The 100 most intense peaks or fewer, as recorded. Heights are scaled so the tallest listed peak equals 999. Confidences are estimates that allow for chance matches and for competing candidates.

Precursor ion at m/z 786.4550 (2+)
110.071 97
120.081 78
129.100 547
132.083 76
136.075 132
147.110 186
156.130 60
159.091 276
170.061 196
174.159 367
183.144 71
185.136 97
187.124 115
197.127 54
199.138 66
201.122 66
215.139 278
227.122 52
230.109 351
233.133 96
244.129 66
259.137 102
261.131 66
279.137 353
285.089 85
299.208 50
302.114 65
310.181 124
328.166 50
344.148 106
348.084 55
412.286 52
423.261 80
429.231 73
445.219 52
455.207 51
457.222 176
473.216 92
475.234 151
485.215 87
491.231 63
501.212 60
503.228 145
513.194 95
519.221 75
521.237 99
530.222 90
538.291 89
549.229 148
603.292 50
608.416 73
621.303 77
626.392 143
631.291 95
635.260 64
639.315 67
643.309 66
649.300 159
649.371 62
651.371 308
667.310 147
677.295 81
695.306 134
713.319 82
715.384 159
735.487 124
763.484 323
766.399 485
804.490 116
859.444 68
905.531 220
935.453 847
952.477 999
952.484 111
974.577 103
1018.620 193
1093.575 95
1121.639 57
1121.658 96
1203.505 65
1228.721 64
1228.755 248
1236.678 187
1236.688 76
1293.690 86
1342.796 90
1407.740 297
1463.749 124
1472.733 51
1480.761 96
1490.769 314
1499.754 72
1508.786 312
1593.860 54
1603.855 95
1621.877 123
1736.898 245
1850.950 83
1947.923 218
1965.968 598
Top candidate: TQNPIITGTSVISIK (70%)
Fragment ions:
m/z 147.110: y1
m/z 804.490: y8
m/z 905.531: y9
m/z 1018.620: y10
m/z 1228.755: y12
m/z 1342.796: y13
m/z 230.109: b2
m/z 649.371: b6-H2O

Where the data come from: Cleaved with trypsin.